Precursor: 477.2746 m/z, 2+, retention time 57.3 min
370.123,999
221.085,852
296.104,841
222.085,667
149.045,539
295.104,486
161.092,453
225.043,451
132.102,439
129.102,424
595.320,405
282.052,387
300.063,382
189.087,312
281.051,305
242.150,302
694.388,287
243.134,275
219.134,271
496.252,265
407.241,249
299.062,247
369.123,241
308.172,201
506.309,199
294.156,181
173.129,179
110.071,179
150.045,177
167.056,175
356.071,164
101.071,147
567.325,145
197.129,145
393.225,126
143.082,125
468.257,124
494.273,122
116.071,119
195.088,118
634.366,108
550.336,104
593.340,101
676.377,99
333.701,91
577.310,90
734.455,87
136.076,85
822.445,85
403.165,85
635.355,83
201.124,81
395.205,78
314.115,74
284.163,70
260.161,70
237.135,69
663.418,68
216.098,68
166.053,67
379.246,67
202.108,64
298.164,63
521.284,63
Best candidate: TSIGHVVQL
Assignment confidence: 99%
Other candidates: n/a
Modified residues: none
Chemical formula: C42H72N12O13
Calculated mass: 952.5342 Da
Precursor error: +0.5 ppm
Explained intensity: 32%
Bond coverage: 5 of 8
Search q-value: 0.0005
Ions assigned: a2 = 161.092, y1 = 132.102, b6 = 595.320, b2 = 189.087, y2-18 = 242.150, b7 = 694.388, y2-17 = 243.134, b5 = 496.252, IGHV internal = 407.241, IGH internal = 308.172, GHV internal = 294.156, immonium H = 110.071, immonium Q = 101.071, a6 = 567.325, GHVV internal = 393.225, a5 = 468.257, b7-18 = 676.377, b6-18 = 577.310, b8 = 822.445, y6-17 = 635.355, SIGH internal = 395.205, b3-18 = 284.163, y2 = 260.161, b6(2+) = 298.164

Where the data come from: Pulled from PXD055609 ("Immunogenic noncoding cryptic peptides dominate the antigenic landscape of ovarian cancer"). The sample material stems from Homo sapiens. Tumor tissue or ascites cells lysed in detergent buffer, precleared on Protein A-Sepharose, HLA class I-peptide complexes immunoaffinity-enriched, peptides eluted with 1% TFA and C18 stage-tip purified; LC-MS/MS on Orbitrap Eclipse, searched against RNA-seq-derived noncoding database. Conditions of this sample: clinical group: metastatic ovarian cancer; extract: HLA class I immunopeptidome. Digestion protocol: none (no protease). These are HCD spectra acquired on Orbitrap Eclipse.